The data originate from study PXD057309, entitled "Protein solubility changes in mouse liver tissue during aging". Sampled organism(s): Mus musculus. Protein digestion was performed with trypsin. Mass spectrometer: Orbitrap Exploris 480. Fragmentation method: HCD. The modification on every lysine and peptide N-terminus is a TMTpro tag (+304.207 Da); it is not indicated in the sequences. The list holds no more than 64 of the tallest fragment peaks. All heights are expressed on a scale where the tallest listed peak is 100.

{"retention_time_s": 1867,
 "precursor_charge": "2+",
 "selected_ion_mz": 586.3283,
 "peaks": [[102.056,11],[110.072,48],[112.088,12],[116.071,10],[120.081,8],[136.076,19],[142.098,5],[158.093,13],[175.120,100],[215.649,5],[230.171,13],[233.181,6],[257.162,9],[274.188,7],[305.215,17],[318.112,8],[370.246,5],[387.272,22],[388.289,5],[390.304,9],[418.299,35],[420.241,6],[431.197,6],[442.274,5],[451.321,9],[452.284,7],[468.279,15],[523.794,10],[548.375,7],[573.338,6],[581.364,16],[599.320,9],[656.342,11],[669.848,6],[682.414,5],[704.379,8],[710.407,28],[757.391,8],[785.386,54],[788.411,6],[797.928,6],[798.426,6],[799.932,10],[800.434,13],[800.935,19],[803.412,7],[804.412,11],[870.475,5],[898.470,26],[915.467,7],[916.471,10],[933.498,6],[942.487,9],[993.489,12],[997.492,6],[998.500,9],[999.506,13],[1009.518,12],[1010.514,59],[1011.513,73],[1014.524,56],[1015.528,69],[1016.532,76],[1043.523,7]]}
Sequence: YMGELVR (firm)
PTMs: only the fixed ones
Formula: C46[13C]7H87N11[15N]2O14S
Calculated mass: 1170.6392 Da
Precursor mass error: +2.5 ppm
Bonds covered: 6 of 6
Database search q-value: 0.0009
Fragment annotation: 175.120: y1 | 785.386: b4 | 898.470: b5 | 387.272: y3 | 136.076: Imm-Y | 305.215: tag ion | 468.279: b1 | 158.093: y1-17 | 112.088: Imm-R-17 | 656.342: b3 | 102.056: Imm-E | 599.320: b2 | 257.162: y2-17 | 757.391: a4 | 318.112: int(MGE) | 704.379: y6 | 274.188: y2 | 431.197: int(MGEL) | 573.338: y5 | 370.246: y3-17 | 870.475: a5